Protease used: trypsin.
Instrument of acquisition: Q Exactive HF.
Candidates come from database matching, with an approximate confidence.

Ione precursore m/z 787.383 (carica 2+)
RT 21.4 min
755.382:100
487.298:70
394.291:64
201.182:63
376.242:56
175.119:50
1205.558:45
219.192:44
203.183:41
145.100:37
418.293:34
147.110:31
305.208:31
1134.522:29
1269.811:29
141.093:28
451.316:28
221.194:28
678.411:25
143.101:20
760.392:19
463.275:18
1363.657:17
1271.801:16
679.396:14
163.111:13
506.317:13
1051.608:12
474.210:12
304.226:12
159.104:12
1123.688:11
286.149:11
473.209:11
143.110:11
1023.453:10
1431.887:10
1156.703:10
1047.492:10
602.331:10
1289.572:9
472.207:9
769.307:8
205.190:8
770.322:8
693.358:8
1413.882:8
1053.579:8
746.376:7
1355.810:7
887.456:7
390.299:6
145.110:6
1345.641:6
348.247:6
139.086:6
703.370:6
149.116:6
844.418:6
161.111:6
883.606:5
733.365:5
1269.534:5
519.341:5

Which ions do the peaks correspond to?
175.119 [y1 +R], 487.298 [y4 +ALQ], 602.331 [y5 +D], 703.370 [y6 +T], 376.242 [b1 +[iTRAQ8plex]-A], 463.275 [b2 +S], 286.149 [y2-NH3], 887.456 [y8-CH4SO], 1047.492 [y9-CH4SO], 1134.522 [y10-CH4SO], 755.382 [precursor-CH4SO^2]

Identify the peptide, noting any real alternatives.
[iTRAQ8plex]-ASC[Carbamidomethyl]TM[Oxidation]TDALQR, 0.99